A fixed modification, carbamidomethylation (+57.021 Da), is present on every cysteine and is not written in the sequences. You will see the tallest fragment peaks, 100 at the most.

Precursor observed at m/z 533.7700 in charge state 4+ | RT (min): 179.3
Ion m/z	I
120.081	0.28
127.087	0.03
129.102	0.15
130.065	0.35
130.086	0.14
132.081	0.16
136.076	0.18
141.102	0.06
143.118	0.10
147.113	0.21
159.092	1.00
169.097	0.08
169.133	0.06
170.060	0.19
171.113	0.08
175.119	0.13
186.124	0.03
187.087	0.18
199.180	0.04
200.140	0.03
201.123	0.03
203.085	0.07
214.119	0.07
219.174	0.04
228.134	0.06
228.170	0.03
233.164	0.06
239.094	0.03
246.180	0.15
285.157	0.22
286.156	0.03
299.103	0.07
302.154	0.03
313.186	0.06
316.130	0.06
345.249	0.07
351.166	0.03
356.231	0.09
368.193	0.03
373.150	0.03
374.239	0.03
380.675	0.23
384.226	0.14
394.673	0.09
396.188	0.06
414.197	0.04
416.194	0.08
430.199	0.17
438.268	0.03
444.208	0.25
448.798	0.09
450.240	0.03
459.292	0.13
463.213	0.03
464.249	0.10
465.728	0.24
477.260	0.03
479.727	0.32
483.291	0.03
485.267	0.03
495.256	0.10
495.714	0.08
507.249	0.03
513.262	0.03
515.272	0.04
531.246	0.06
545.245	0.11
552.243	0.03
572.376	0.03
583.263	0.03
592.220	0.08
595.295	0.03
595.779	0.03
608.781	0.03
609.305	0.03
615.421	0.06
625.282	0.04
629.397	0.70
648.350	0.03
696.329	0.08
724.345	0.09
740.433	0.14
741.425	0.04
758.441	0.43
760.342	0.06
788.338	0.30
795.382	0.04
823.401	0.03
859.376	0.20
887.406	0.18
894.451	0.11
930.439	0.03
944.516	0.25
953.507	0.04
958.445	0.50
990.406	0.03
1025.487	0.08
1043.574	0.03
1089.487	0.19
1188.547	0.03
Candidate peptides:
  YM[Oxidation]HSGPVVAMVWEGLNVVK, probability 0.99
Elemental formula: C97H150N24O26S2; Calculated monoisotopic mass: 2131.0595 Da; Error: -4.0 ppm; Cleavages seen: 13 of 18; Protein: Nucleoside diphosphate kinase A (NME1, P15531); Protein positions: 67-85; Order not shown by the fragments: Y1-G5, P6-V7
Labelled peaks:
129.102	y1-H2O+
130.086	y1-NH3+
136.076	imm(Y)
143.118	int(VA-CO)
147.113	y1+
159.092	imm(W)
171.113	int(VA)
186.124	int(NV-CO)
200.140	int(LN-CO)
203.085	int(AM)
214.119	int(NV)
228.134	int(LN)
228.170	y2-H2O+
246.180	y2+
285.157	int(GLN)
286.156	int(VW)
302.154	int(VAM)
313.186	int(NVV)
316.130	int(WE)
345.249	y3+
373.150	int(WEG)
384.226	int(GLNV)
394.673	b7++
414.197	int(EGLN)
444.208	b8++
459.292	y4+
464.249	y8-NH3++
479.727	b9++
545.245	b10++
572.376	y5+
592.220	b5+
629.397	y6+
724.345	b7-CH4SO+
740.433	y7-H2O+
758.441	y7+
760.342	a7+
788.338	b7+
887.406	b8+
894.451	b9-CH4SO+
944.516	y8+
958.445	b9+
1025.487	b10-CH4SO+
1089.487	b10+
1188.547	b11+

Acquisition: organism=Homo sapiens. Sample conditions: run type: fraction series; strain: HEK293; material: cells; dose: 250 µg peptide; fraction: 06. Cleaved with trypsin. Fragmentation technique: HCD.